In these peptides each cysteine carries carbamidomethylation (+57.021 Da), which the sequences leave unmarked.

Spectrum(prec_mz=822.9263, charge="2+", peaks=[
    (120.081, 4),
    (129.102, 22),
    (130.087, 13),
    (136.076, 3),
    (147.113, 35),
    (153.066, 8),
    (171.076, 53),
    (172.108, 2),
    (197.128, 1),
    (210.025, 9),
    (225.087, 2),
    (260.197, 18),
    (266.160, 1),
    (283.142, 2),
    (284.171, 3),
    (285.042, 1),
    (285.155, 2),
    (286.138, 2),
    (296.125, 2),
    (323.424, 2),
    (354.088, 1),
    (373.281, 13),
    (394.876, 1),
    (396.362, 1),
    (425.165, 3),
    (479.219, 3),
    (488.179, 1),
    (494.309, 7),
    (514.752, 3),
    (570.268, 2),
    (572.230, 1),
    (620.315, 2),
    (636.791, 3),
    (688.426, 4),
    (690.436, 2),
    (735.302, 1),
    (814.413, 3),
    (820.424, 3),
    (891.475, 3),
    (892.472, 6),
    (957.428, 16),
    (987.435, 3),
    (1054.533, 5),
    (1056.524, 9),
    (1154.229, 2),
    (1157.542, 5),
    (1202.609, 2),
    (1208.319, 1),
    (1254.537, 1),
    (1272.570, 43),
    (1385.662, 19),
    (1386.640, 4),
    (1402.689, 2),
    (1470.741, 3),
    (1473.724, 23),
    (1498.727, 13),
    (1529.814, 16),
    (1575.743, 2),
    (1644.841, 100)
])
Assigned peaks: parent at 1644.841 | b12 at 1272.570 | y1 at 147.113 | y1-H2O at 129.102 | b13 at 1385.662 | y2 at 260.197 | y14 at 1529.814 | b9 at 957.428 | y1-NH3 at 130.087 | y3 at 373.281 | b14 at 1498.727 | b11 at 1157.542 | y6 at 688.426 | b12²⁺ at 636.791 | a14 at 1470.741 | parent-NH3²⁺ at 814.413 | b9²⁺ at 479.219 | b3 at 286.138 | b11-H2O²⁺ at 570.268
Best candidate: DGIGDRVEDVTDLLK
How sure: 99%
Modifications: none
Formula: C69H117N19O27
Calculated monoisotopic mass: 1643.8366 Da
Mass error: +0.9 ppm
Intensity explained: 64%
Cleavages seen: 7 of 14
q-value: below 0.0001
Protein's organism: Nitrososphaera viennensis
Measured neutral mass: 1643.838 Da
Residues the ladder does not order: G2-I3, G4-D9, V10-T11

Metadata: The sample was obtained from Nitrososphaera viennensis EN76. Sample conditions: strain: EN76; material: cells; treatment: copper limitation (TETA chelator); time: 13 days; extract: TRIzol protein extract. enzyme=trypsin. Mass spectrometer used: Q Exactive Plus. Processing: isotope clusters collapsed and converted to charge 1; other peaks left as measured.